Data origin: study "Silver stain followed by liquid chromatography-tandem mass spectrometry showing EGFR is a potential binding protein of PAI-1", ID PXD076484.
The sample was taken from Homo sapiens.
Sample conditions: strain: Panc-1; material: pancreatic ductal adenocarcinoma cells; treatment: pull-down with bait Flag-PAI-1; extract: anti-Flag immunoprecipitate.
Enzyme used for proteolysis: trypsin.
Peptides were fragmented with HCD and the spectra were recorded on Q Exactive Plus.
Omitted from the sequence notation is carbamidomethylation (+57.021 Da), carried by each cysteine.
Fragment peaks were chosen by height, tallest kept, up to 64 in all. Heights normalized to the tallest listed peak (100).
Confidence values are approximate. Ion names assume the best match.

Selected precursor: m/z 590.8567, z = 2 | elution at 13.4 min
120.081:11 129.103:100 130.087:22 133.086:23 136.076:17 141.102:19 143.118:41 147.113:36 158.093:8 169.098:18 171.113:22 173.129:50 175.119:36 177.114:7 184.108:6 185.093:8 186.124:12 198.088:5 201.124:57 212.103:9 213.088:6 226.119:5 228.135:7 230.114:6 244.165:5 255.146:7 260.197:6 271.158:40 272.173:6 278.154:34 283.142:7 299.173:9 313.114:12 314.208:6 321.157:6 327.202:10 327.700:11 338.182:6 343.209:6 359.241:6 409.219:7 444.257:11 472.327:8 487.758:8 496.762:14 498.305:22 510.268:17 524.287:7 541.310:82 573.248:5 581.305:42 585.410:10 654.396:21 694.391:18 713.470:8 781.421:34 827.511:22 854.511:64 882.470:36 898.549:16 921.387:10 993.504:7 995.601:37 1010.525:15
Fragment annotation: 147.113 = y1 +K, 244.165 = y2 +P, 898.549 = y8, 995.601 = y9 +P, 498.305 = y9++, 186.124 = b2 +KG, 129.103 = y1-H2O, 130.087 = y1-NH3, 169.098 = b2-NH3
Match: KGPQIDIKGPK
Estimated confidence: low, 55%
Close rivals: none